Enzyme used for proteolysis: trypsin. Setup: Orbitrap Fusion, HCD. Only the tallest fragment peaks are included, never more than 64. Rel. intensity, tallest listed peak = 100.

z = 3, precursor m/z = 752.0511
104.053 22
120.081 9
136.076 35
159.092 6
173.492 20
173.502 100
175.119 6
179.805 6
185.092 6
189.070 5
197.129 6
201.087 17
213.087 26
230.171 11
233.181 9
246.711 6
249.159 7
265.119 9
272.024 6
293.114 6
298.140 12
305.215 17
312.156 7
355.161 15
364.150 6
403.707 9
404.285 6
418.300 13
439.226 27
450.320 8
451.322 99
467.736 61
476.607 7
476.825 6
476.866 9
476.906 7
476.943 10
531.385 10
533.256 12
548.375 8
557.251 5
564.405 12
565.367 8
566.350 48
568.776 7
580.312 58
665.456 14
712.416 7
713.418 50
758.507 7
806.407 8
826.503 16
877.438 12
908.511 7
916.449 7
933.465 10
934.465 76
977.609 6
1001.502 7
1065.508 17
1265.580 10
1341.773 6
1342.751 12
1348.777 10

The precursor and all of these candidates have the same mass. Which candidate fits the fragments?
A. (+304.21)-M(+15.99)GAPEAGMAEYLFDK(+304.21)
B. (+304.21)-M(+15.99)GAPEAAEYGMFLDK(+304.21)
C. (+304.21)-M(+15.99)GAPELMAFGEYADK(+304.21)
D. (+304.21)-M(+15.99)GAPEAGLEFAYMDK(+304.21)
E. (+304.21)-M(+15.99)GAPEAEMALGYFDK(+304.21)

(+304.21)-M(+15.99)GAPEAGMAEYLFDK(+304.21), listed as A. Matched b and y ions stand at 10 for A, 6 for B, 4 for C, 6 for D and 6 for E.

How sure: 99%
Annotated peaks: y1 (451.32); y2 (566.35); y3 (713.42); y4 (826.50); b3 (580.31); b5 (806.41); b6 (877.44); b7 (934.47); b8 (1065.51); b10 (1265.58); b7-H2O (916.45); b8-CH4SO (1001.50); int. GM (189.07); int. EA (201.09); int. EY-CO (265.12); int. EY (293.11); int. APE (298.14); int. GAPE (355.16); int. AEY (364.15); immonium M (104.05); immonium F (120.08); immonium Y (136.08); intact tag (305.22)